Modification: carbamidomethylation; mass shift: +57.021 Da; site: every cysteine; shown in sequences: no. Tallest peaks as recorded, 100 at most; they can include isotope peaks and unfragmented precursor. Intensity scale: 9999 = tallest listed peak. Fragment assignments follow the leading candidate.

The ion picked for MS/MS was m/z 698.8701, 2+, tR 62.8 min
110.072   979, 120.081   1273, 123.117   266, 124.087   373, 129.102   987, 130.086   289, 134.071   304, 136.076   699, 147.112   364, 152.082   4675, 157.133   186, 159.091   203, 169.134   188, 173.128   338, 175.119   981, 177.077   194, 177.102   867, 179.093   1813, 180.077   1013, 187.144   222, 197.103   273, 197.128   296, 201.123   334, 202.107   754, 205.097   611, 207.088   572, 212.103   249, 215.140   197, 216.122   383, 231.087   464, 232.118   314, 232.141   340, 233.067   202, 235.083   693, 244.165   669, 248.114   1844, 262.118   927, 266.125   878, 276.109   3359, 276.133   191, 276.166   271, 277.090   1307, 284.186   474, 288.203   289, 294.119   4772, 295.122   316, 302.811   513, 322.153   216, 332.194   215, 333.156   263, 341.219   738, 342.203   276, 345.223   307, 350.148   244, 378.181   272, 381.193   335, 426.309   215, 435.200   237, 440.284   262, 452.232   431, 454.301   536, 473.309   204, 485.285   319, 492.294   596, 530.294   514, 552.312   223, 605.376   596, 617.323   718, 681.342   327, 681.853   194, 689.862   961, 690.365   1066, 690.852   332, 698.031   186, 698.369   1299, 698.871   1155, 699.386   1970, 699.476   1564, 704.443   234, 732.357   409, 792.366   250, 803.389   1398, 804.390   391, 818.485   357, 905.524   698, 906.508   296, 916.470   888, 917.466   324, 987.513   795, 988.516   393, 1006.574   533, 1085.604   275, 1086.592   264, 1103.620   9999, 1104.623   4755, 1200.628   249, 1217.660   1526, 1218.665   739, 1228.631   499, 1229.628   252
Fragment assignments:
y1 +R	175.12
y2 +G	232.14
y3 +L	345.22
y4 +F	492.29
y5 +L	605.38
y6 +V	704.44
y7 +N	818.49
y8 +S	905.52
y9 +T	1006.57
y10 +P	1103.62
y10^2	552.31
y11 +N	1217.66
b1 +(+42.01)-H	180.08
b2 +N	294.12
b7	792.37
y10-18	1085.60
y10-17	1086.59
y11-17	1200.63
b2-18	276.11
b2-17	277.09
a1	152.08
a2	266.13
parent-18^2	689.86
parent-17^2	690.37
parent^2	698.87
NP internal	212.10
VLFL internal	473.31
immonium H	110.07
immonium F	120.08
b2 isotope	295.12
y10 isotope	1104.62
y11 isotope	1218.67
Matches:
- (+42.01)-HNPTSNVLFLGR - 80%
Observed mass: 1395.726 Da

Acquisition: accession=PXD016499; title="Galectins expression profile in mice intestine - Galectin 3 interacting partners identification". This sample is of Mus musculus origin. Recorded for this sample: strain: C57BL/6; material: jejunum enterocytes. Enzymatic digestion was performed using trypsin. The method of fragmentation was HCD.